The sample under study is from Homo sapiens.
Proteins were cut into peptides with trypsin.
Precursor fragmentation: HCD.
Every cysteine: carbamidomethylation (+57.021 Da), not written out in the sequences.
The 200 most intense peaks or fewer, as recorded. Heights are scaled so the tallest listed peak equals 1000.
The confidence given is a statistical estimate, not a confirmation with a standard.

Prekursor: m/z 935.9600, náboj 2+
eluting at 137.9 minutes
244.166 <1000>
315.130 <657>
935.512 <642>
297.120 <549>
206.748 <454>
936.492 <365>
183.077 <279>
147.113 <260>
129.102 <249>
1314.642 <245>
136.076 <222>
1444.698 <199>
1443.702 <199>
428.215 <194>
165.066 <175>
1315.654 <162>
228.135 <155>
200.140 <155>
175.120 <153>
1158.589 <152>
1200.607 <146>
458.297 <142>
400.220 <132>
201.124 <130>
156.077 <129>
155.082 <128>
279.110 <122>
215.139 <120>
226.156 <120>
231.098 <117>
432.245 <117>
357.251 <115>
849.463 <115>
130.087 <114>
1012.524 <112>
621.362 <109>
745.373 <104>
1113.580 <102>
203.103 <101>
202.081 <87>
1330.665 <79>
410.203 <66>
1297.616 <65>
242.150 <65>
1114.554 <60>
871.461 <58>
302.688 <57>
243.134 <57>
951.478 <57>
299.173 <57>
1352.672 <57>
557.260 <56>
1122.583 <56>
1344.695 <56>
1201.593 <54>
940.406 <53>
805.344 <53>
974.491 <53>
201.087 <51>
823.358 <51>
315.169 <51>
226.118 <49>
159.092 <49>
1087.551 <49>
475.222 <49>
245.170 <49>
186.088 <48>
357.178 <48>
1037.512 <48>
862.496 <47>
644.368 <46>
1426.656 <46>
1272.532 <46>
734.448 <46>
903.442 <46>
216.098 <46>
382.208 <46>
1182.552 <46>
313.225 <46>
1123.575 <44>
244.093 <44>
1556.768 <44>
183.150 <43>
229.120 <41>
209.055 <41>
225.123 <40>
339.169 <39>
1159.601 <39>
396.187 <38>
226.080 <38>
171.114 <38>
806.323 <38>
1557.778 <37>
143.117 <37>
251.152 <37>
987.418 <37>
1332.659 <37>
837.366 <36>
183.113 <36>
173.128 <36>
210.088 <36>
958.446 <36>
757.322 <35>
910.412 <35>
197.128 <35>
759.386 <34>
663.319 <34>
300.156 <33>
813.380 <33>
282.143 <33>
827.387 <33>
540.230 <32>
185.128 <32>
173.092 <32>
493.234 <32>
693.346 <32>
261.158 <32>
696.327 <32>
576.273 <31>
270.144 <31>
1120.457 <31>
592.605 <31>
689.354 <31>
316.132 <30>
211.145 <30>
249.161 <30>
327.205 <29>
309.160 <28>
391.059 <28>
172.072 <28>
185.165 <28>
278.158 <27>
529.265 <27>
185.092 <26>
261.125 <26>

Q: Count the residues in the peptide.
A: A total of 16 residues.

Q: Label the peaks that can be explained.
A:
147.113	y1
244.166	y2
357.251	y3
458.297	y4
621.362	y5
734.448	y6
849.463	y7
1012.524	y8
1113.580	y9
1200.607	y10
1314.642	y11
1443.702	y12
1556.768	y13
201.087	b2
315.130	b3
428.215	b4
557.260	b5
129.102	y1-H2O
130.087	y1-NH3
226.156	y2-H2O
1297.616	y11-NH3
1426.656	y12-NH3
183.077	b2-H2O
297.120	b3-H2O
410.203	b4-H2O
540.230	b5-NH3
1120.457	b10-NH3
173.092	a2
400.220	a4
529.265	a5
183.150	internal IP-CO
197.128	internal TI-H2O
200.140	internal NL-CO
201.124	internal DL-CO
202.081	internal SN
211.145	internal IP
215.139	internal TI
216.098	internal EN-CO
225.123	internal LE-H2O
226.080	internal EN-H2O
228.135	internal NL
229.120	internal DL
243.134	internal LE
244.093	internal EN
315.169	internal SNL
339.169	internal NLE-H2O
357.178	internal NLE
136.076	imm(Y)
245.170	y2 isotope
316.132	b3 isotope
1315.654	y11 isotope
1444.698	y12 isotope
1557.778	y13 isotope

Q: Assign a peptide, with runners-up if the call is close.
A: [Acetyl]-ASNLENSTYDLYTIPK
Confidence: 99%

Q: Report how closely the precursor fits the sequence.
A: Calculated m/z: 935.9571; error: +3.1 ppm.

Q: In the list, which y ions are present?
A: y1, y2, y3, y4, y5, y6, y7, y8, y9, y10, y11, y12 and y13.

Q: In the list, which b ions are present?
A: b2, b3, b4 and b5.

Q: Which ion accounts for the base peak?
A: At m/z 244.166: y2, corresponding to the last 2 residues (PK), charge 1+.